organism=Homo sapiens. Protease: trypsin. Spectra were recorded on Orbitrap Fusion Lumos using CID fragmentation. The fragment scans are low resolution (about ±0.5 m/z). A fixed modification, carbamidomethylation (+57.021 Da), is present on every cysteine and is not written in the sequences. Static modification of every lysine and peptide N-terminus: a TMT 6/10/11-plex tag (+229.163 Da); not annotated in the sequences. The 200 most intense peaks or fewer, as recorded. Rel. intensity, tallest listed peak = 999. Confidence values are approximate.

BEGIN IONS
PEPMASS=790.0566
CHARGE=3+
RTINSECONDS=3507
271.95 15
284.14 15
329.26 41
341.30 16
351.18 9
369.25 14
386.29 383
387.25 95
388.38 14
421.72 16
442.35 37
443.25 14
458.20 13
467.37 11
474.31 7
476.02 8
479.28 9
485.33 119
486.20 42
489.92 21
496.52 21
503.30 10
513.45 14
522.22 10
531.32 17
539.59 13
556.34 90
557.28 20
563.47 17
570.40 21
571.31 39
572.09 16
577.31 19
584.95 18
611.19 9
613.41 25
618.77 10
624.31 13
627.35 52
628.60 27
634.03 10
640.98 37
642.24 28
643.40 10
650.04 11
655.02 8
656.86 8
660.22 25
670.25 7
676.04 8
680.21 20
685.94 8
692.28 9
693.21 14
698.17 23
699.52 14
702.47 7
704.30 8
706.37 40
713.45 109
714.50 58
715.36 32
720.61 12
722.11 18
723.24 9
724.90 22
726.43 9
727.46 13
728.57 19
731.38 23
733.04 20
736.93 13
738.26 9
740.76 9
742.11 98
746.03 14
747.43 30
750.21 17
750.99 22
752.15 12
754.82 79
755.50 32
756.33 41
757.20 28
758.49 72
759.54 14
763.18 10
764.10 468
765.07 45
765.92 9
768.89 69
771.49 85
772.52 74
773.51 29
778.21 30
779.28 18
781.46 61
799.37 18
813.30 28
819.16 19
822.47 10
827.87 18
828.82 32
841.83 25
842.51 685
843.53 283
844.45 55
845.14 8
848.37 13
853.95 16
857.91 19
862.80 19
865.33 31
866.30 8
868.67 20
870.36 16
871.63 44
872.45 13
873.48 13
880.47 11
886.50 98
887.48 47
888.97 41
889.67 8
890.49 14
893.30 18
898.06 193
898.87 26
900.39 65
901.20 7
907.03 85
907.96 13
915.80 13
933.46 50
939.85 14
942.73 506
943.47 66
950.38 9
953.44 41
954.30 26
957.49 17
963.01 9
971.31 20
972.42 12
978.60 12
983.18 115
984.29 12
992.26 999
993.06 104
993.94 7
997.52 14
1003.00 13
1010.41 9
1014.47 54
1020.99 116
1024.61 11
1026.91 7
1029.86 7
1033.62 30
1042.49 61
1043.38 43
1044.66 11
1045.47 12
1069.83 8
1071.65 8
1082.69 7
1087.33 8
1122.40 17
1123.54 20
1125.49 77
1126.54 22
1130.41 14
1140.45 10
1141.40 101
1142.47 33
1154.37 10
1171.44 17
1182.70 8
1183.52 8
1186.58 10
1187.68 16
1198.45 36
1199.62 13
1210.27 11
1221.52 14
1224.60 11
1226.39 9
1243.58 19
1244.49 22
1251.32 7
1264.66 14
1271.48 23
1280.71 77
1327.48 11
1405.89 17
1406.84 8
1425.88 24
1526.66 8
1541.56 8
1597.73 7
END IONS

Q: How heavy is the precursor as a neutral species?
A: Result 2367.148 Da; calc: (m/z − 1.00728) × 3.

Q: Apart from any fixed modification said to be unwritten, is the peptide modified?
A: No, there is none to report.

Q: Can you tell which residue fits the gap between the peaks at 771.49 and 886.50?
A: The two peaks differ by 115.01; this matches aspartate (D), residue mass 115.03.

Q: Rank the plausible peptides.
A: IVEAAEPGEGGDGADGSAAVGPGR, 99%

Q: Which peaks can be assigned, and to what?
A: b20^2 = 992.26; b6 = 842.51; b19^2 = 942.73; y18^2 = 764.10; y4 = 386.29; b6 M+1 = 843.53; b18-H2O^2 = 898.06; y5 = 485.33; b20-H2O^2 = 983.18; b5 = 713.45; b14^2 = 742.11; y10 = 886.50; y4 M+1 = 387.25; y6 = 556.34; b18^2 = 907.03; y9 = 771.49; y12 = 1014.47; y7 = 627.35; y10 M+1 = 887.48; b17^2 = 871.63; y5 M+1 = 486.20; y3 = 329.26; b3 = 571.31; b2 = 442.35; y6 M+1 = 557.28; b2 M+1 = 443.25

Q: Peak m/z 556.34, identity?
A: At m/z 556.34: y6, corresponding to the last 6 residues (AVGPGR), charge 1+.

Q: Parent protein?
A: Diacylglycerol kinase theta (DGKQ, P52824), residues 264 to 287.

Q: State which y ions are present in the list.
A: y3, y4, y5, y6, y7, y9, y10, y12 and y18.